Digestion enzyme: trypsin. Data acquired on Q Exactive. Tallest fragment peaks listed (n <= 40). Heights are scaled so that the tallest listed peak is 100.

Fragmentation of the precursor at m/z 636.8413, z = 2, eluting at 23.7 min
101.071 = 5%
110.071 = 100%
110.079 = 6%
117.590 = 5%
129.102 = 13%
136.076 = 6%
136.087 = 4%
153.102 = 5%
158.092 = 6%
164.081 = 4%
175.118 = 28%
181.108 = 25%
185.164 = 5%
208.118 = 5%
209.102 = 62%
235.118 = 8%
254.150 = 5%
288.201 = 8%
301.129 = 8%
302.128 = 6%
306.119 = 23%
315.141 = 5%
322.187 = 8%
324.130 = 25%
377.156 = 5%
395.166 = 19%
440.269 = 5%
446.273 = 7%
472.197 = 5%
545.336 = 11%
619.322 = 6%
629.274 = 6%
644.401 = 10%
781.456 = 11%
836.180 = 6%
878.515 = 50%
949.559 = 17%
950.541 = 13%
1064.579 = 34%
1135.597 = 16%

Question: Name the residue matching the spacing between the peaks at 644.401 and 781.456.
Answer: Gap of 137.055 observed, consistent with residue mass 137.059 for histidine (H).

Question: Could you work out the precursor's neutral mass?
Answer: Evaluating 2 × (m/z − 1.00728) gives 1271.668 Da.

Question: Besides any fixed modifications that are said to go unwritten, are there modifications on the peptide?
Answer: No, there is none to report.

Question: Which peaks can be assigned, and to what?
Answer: 175.12 y1, 288.20 y2, 446.27 y4, 545.34 y5, 644.40 y6, 781.46 y7, 878.52 y8, 949.56 y9, 1064.58 y10, 209.10 b2, 324.13 b3, 395.17 b4, 629.27 b6, 315.14 b6^2, 158.09 y1-17, 306.12 b3-18, 377.16 b4-18, 181.11 a2, 235.12 internal-PH, 110.07 Imm-H

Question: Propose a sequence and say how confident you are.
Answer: HADAPHVVASLR
P(correct): 99%

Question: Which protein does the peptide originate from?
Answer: Putative Sugar nucleotidyltransferase (NITMOv2_0604, A0A0K2G7Y4), residues 173 to 184.